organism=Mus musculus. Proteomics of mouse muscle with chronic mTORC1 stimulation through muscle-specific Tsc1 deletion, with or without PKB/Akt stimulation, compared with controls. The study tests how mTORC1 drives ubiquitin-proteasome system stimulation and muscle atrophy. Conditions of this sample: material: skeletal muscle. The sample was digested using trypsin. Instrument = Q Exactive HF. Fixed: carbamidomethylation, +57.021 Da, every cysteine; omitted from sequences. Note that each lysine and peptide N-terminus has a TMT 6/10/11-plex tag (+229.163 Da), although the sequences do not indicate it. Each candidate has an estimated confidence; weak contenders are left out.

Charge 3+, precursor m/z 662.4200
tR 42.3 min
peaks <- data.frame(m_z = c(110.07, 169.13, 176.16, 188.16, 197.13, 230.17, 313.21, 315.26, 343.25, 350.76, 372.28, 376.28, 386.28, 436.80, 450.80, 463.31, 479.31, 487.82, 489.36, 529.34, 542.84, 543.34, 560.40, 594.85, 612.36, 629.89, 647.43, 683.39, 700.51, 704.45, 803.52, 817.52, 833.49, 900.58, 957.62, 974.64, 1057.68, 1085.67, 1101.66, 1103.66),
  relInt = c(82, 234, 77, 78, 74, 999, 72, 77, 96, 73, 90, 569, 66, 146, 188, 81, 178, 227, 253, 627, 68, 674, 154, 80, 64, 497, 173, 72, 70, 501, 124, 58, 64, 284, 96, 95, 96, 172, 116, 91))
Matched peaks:
  169.13 int(PV-CO)
  197.13 int(PV)
  230.17 whole tag
  315.26 a1
  343.25 b1
  350.76 b2++
  376.28 y1
  386.28 b3++
  450.80 b4++
  479.31 b5++
  489.36 y2
  543.34 b6++
  560.40 y3
  647.43 y4
  700.51 b2
  704.45 y5
  803.52 y6
  957.62 b5
  1057.68 a6
  1085.67 b6
Assignment: LKAEGQPVGSALK
Estimated confidence: 99%
PTMs: only the fixed ones; Formula: C81[13C]12H160N19[15N]3O24; Calculated monoisotopic mass: 1984.2289 Da; Precursor error: +4.6 ppm; From protein: Leucine-rich PPR motif-containing protein, mitochondrial (Lrpprc, Q6PB66); Position in protein: 670-682; Organism: Mus musculus